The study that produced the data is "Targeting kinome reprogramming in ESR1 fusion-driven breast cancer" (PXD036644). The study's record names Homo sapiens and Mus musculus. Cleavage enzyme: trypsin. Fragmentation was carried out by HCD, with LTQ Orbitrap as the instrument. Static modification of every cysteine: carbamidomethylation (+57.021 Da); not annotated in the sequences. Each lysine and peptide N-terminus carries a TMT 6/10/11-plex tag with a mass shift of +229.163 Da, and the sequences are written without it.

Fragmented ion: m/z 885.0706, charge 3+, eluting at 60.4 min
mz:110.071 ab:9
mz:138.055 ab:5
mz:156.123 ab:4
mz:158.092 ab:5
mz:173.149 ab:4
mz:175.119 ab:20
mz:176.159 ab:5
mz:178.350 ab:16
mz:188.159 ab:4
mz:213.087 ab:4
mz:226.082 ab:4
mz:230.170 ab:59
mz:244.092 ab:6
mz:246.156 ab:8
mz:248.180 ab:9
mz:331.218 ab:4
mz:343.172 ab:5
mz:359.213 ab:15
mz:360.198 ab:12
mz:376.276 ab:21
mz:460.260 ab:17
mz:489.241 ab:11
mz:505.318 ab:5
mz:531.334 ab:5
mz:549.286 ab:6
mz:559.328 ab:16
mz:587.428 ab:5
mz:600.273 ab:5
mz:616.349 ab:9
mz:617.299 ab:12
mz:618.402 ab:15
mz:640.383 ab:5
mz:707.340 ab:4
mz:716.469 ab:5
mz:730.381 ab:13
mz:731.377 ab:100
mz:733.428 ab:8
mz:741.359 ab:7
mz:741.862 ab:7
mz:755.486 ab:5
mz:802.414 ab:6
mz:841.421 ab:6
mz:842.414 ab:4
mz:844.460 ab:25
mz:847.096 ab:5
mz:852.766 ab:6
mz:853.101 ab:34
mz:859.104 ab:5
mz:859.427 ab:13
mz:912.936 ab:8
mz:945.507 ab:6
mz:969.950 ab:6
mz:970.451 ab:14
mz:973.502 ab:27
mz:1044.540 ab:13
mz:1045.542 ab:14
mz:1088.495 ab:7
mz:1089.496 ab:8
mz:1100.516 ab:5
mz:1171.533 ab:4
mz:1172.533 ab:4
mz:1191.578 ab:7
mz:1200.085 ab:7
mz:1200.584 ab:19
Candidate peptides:
* ETVGDLEAM(+15.99)NEMNDELQENAR (0.70)
* ETVGDLEAMNEM(+15.99)NDELQENAR (0.25)
Neutral mass: 2652.190 Da
Matched peaks for the first candidate: 175.119 [y1]; 246.156 [y2]; 360.198 [y3]; 489.241 [y4]; 617.299 [y5]; 730.381 [y6]; 859.427 [y7]; 1088.495 [y9]; 359.213 [b1]; 460.260 [b2]; 559.328 [b3]; 616.349 [b4]; 731.377 [b5]; 844.460 [b6]; 973.502 [b7]; 1044.540 [b8]; 1191.578 [b9]; 158.092 [y1-NH3]; 343.172 [y3-NH3]; 600.273 [y5-NH3]; 841.421 [y7-H2O]; 331.218 [a1]; 531.334 [a3]; 945.507 [a7]; 226.082 [int NE-H2O]; 244.092 [int NE]; 230.170 [whole tag]; 1045.542 [b8 13C]; 1089.496 [y9 13C]